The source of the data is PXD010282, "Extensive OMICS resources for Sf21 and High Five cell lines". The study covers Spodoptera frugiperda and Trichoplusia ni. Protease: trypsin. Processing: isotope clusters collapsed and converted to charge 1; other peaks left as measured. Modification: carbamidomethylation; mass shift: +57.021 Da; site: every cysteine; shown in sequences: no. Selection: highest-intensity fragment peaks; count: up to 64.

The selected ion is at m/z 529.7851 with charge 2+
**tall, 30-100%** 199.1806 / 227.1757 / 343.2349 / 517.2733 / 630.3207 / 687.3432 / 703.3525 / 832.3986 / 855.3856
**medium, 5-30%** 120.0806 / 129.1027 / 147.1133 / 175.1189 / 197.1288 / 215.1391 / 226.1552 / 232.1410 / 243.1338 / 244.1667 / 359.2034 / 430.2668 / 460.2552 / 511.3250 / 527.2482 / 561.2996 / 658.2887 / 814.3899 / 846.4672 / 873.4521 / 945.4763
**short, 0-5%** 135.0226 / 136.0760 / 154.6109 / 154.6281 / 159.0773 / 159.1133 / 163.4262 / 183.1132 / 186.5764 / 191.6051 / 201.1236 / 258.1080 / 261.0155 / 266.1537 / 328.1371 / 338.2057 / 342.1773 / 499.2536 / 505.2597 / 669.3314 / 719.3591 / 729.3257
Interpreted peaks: 175.1189 y1 +R, 359.2034 y3 +PS, 460.2552 y4 +T, 517.2733 y5 +G, 703.3525 y6 +W, 832.3986 y7 +E, 945.4763 y8 +L, 227.1757 b2 +IL, 342.1773 y3-NH3, 814.3899 y7-H2O, 338.2057 b3-H2O, 199.1806 a2, 159.0773 internal GT, 215.1391 internal LE-CO, 243.1338 internal LE
Rank 1: ILEWGTPSR - 0.50; else LLEWGTPSR - 0.50
Neutral mass: 1057.556 Da